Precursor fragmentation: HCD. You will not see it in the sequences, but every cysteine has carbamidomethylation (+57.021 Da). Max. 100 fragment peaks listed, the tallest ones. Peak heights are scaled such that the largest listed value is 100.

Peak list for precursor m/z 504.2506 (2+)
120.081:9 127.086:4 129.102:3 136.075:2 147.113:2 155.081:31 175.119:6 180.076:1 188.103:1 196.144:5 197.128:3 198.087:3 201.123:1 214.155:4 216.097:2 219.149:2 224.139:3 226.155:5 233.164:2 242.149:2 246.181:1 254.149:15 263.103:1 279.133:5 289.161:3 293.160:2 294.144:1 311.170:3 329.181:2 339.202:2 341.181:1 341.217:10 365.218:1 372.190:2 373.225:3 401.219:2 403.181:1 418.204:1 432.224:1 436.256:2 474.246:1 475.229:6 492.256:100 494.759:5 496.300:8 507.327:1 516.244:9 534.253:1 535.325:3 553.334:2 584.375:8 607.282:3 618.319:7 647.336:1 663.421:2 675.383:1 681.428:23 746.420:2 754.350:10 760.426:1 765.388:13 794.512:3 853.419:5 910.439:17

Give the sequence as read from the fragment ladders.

Neutral precursor mass: 1006.487 Da, from m/z 504.2506 at charge 2+.

y ions: C-terminus first, starting mass water plus a proton (19.018):
y1 175.119: +156.101 = R
y ion 492.256: +317.137 = tentatively M + W, order unknown
y ion 607.282: +115.026 = D
y ion 754.350: +147.068 = F
y ion 853.419: +99.069 = V
y ion 910.439: +57.020 = G
Delta mass, final y ion to intact peptide (MH+): 97.05 = P

b ladder from the N-terminus, baseline proton = 1.007:
b2 155.081: +154.074 = tentatively G + P, order unknown
b3 254.149: +99.068 = V
b4 401.219: +147.070 = F
b5 516.244: +115.025 = D

These steps get as far as PGVFD[317.137]R, leaving the gaps open.

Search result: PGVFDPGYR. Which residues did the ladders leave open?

317.137 = PGY (calculated 317.138)
The peptide's calculated mass is 1006.487 Da.

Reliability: 0.99
Peak labels:
* 175.119 = y1
* 492.256 = y4
* 607.282 = y5
* 754.350 = y6
* 853.419 = y7
* 910.439 = y8
* 155.081 = b2
* 254.149 = b3
* 401.219 = b4
* 516.244 = b5
* 474.246 = y4-H2O
* 475.229 = y4-NH3
* 418.204 = y7-H2O^2
* 127.086 = a2
* 226.155 = a3
* 373.225 = a4
* 263.103 = int. FD
* 120.081 = imm(F)
* 136.075 = imm(Y)